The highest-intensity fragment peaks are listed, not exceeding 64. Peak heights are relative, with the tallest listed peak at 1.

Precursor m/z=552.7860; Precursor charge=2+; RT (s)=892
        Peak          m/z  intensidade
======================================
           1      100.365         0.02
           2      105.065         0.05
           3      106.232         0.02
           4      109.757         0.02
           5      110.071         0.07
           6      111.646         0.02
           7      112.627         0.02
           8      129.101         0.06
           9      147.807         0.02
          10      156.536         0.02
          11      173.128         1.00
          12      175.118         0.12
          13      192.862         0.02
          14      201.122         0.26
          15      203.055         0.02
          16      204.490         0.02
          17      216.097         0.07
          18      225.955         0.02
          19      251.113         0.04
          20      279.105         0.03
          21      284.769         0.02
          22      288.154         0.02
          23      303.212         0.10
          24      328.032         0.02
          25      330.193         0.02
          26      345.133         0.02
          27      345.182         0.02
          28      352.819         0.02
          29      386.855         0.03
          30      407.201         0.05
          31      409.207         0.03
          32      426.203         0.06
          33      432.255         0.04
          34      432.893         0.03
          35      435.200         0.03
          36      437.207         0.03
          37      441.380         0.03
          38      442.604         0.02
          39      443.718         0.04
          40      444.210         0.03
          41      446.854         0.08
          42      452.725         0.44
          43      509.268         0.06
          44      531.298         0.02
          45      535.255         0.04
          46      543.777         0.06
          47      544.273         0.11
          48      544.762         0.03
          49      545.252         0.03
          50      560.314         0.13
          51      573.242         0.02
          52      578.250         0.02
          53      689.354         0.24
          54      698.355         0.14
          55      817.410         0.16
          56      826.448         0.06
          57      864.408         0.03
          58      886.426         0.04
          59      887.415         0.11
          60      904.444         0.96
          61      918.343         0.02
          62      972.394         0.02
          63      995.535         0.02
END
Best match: SISQEQEKR
Reliability: 0.99
Modifications: none
Molecular formula: C44H77N15O18
Calculated monoisotopic mass: 1103.5571 Da
Mass error: +0.3 ppm
Explained intensity: 76%
Bond coverage: 8 of 8
Protein: TBC1 domain family member 15 (TBC1D15, Q8TC07)
Residues: 392-400
Observed mass: 1103.557 Da
Assigned peaks:
- 173.128: a2
- 904.444: y7
- 452.725: y7^2
- 201.122: b2
- 689.354: y5
- 817.410: y6
- 560.314: y4
- 175.118: y1
- 887.415: y7-NH3
- 544.273: parent-NH3^2
- 303.212: y2
- 216.097: internal SQ
- 509.268: y8^2
- 543.777: parent-H2O^2
- 443.718: y7-H2O^2
- 432.255: y3
- 886.426: y7-H2O
- 444.210: y7-NH3^2
- 409.207: y6^2
- 545.252: b5
- 288.154: b3
- 345.182: y5^2

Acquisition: The sample was obtained from Homo sapiens. Proteins were cut into peptides with trypsin. Frag. method: HCD.